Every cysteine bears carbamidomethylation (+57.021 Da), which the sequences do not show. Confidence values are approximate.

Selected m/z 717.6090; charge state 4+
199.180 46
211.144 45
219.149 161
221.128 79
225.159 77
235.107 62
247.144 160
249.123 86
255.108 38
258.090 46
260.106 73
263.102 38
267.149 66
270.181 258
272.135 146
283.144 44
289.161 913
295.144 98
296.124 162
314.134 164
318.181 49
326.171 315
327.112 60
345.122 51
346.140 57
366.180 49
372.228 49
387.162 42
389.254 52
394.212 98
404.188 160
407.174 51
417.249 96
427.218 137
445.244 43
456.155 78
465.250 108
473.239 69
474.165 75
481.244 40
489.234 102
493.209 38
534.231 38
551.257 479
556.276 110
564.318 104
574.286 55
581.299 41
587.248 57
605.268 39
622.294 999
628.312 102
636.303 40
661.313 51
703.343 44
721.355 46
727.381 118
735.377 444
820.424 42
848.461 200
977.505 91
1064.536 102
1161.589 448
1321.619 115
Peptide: AVVFFYPLDFTFVCPSELIAFDNR
Chance of being right: 0.99
Alternative assignments: none in contention
Mods: only the fixed ones; Formula: C138H195N29O36S; Intensity explained: 87%; Backbone bonds with an ion: 14 of 23; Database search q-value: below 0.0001; Protein: Thioredoxin peroxidase (VSAL_I2441, B6EK71); Location: 37-60; Protein's organism: Aliivibrio salmonicida; Observed mass: 2866.407 Da; Order not shown by the fragments: A1-V3, P7-V13, N23-R24
Assigned peaks:
211.144  int PL
219.149  int VF-28
221.128  int FT-28
235.107  int DF-28
247.144  int VF
249.123  int FT
258.090  int CP
260.106  int VC
263.102  int DF
267.149  int FF-28
270.181  b3
272.135  y2-17
289.161  y2
295.144  int FF
296.124  int PSE-18
314.134  int PSE
326.171  int PLD
327.112  int CPS-18
345.122  int CPS
387.162  y3-17
389.254  a4
394.212  int VFF
404.188  y3
407.174  int FVC
417.249  b4
427.218  int PSEL
473.239  int PLDF
474.165  int CPSE
489.234  int YPLD
534.231  y4-17
551.257  y4
564.318  b5
574.286  int PLDFT
581.299  y10(2+)
605.268  y5-17
622.294  y5
661.313  y11(2+)
721.355  int PLDFTF
727.381  b6
735.377  y6
848.461  y7
977.505  y8
1064.536  y9
1161.589  y10
1321.619  y11

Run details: This sample is of Aliivibrio salmonicida LFI1238 origin. Sample conditions: strain: LFI1238; medium: minimal medium with 1% beta-chitin as sole carbon source; time: mid-exponential phase. Cleaved with trypsin. Spectra were recorded on Q Exactive using HCD fragmentation.